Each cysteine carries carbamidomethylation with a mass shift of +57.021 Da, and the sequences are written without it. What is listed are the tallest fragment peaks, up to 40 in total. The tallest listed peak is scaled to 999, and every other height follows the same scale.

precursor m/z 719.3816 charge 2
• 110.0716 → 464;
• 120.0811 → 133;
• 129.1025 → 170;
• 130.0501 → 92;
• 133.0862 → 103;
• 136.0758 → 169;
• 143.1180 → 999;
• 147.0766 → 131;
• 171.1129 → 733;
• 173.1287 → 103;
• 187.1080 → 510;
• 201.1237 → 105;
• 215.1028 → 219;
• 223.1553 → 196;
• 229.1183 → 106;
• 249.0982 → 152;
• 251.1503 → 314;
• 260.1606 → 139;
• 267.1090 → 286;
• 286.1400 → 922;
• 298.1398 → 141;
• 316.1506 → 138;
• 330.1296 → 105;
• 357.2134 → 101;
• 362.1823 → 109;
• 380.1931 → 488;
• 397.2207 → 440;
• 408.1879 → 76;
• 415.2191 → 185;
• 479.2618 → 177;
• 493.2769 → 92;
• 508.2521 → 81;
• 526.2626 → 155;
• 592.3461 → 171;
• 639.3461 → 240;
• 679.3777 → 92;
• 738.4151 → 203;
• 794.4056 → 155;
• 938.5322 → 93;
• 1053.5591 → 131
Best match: GLDVDSLVIEHIQ (secure)
Modified residues: none | Mass error: -1.7 ppm | Matched intensity: 86% | Backbone bonds with an ion: 10 of 12 | Organism: Homo sapiens | Measured neutral mass: 1436.749 Da | Order not shown by the fragments: G1-L2, S6-L7
Fragment assignments: 110.0716 = immonium H | 130.0501 = y1-NH3 | 143.1180 = a2 | 147.0766 = y1 | 171.1129 = b2 | 173.1287 = internal SL-CO | 187.1080 = internal DV-CO | 201.1237 = internal SL | 215.1028 = internal DV | 223.1553 = internal HI-CO | 229.1183 = internal LD | 249.0982 = internal EH-H2O | 251.1503 = internal HI | 260.1606 = y2 | 267.1090 = internal EH | 286.1400 = b3 | 298.1398 = internal DSL-H2O | 316.1506 = internal DSL | 330.1296 = internal DVD | 380.1931 = y3-NH3 | 397.2207 = y3 | 415.2191 = internal VDSL | 479.2618 = internal VIEH | 493.2769 = internal IEHI | 508.2521 = y4-H2O | 526.2626 = y4 | 639.3461 = y5 | 738.4151 = y6 | 938.5322 = y8 | 1053.5591 = y9

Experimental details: The biological source of the sample is Homo sapiens. HLA-DQ was affinity purified with anti-DQ antibody SPV-L3, and peptides were acid eluted and desalted on C18 tips. Analysis used nano-LC on a PepMap C18 15 cm column with a 45 min gradient, Q Exactive data-dependent MS/MS, and MaxQuant label-free quantification. The sample: strain: EBV-transformed B-lymphoblastoid cell line; material: cells; medium: RPMI with 10% fetal calf serum; extract: HLA-DQ bound peptides, anti-DQ affinity purification and acid elution; method: nano-LC C18, Q Exactive data-dependent acquisition, positive mode. Note that fragmentation was by HCD.